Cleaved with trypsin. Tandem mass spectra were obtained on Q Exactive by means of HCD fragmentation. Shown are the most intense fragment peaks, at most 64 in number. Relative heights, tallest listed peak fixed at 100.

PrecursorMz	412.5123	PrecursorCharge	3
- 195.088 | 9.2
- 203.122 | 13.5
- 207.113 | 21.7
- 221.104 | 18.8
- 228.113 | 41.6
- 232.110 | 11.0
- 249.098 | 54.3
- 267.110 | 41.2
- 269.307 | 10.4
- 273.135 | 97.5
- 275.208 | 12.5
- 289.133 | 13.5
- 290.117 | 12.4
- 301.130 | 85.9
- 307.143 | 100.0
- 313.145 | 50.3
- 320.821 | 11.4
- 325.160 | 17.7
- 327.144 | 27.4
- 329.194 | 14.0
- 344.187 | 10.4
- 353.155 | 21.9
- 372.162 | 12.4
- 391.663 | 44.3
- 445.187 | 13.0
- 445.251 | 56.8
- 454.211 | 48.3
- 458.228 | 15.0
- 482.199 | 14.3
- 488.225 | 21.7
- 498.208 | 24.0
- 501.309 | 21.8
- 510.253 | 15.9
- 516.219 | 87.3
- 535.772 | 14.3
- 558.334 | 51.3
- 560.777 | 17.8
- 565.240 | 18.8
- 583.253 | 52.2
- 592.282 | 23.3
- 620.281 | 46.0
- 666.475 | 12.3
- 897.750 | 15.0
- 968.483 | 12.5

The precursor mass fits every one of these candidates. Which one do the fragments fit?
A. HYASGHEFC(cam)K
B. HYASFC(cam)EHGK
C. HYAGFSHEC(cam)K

HYASGHEFC(cam)K (A).

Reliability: very high
Peak annotations: internal-GH 195.088; internal-HE-H2O 249.098; internal-HE 267.110; a2 273.135; y2-H2O 289.133; y2-NH3 290.117; b2 301.130; y2 307.143; b6^2 327.144; internal-ASGH 353.155; b3 372.162; b7^2 391.663; y3 454.211; a5 488.225; b5-H2O 498.208; b5 516.219; y4-H2O 565.240; y4 583.253